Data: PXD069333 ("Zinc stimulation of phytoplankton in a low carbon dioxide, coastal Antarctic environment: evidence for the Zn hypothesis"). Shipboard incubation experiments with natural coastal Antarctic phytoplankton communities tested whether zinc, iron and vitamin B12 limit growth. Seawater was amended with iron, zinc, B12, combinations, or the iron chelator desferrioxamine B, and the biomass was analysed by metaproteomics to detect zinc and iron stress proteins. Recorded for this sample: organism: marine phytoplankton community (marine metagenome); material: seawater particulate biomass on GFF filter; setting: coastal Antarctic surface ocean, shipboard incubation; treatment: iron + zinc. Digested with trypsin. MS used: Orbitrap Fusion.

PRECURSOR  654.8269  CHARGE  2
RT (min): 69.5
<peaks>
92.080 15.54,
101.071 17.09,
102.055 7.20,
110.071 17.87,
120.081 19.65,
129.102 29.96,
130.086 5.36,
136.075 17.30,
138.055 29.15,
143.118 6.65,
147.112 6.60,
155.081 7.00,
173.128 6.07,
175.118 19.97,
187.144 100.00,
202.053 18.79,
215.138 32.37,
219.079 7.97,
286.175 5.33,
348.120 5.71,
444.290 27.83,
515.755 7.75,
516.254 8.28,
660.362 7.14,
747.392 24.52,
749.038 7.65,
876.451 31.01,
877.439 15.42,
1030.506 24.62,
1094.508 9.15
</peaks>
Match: TIAM[+15.9949]ESTDGLVR (firm)
PTMs: oxidation on M4
Formula: C53H93N15O21S
Monoisotopic mass: 1307.6391 Da
Error: +0.1 ppm
Explained intensity: 50%
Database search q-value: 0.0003
Neutral mass: 1307.639 Da
Matched peaks: y1 +R = 175.118; y4 +GLV = 444.290; y6 +TD = 660.362; y7 +S = 747.392; y10 +AM[+15.9949]E = 1094.508; b2 +TI = 215.138; b3 +A = 286.175; y10-CH4SO = 1030.506; a2 = 187.144; internal AM[+15.9949] = 219.079; internal AM[+15.9949]E = 348.120; immonium E = 102.055